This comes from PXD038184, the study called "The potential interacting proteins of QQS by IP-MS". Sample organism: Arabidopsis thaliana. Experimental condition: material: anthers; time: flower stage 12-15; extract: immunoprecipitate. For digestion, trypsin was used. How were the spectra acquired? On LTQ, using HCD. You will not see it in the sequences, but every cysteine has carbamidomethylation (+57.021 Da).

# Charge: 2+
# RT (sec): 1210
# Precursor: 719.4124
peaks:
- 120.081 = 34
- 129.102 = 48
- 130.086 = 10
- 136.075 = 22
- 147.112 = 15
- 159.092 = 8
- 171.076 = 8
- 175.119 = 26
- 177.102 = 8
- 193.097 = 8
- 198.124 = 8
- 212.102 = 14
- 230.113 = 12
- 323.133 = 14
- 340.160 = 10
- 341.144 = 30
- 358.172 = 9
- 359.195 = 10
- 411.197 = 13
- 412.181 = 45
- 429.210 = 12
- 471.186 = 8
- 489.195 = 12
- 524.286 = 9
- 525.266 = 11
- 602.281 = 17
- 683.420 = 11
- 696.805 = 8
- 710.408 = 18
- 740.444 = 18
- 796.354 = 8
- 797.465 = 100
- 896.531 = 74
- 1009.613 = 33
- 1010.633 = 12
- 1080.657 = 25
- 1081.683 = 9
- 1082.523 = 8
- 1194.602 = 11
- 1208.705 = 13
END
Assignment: QTQALVGGPLVQAR, very high, 99%
Modifications: none
Theoretical neutral mass: 1436.8100 Da
Precursor mass error: +0.2 ppm
Intensity explained: 63%
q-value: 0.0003
Peak labels:
ion	m/z
y8	797.465
y9	896.531
b4-NH3	412.181
y10	1009.613
b3-NH3	341.144
y1	175.119
y11	1080.657
prec-H2O++	710.408
y7	740.444
b2-H2O	212.102
b4-H2O	411.197
y12	1208.705
b2	230.113
b4	429.210
y6	683.420
b5-NH3	525.266
b3-H2O	340.160
b3	358.172
b5-H2O	524.286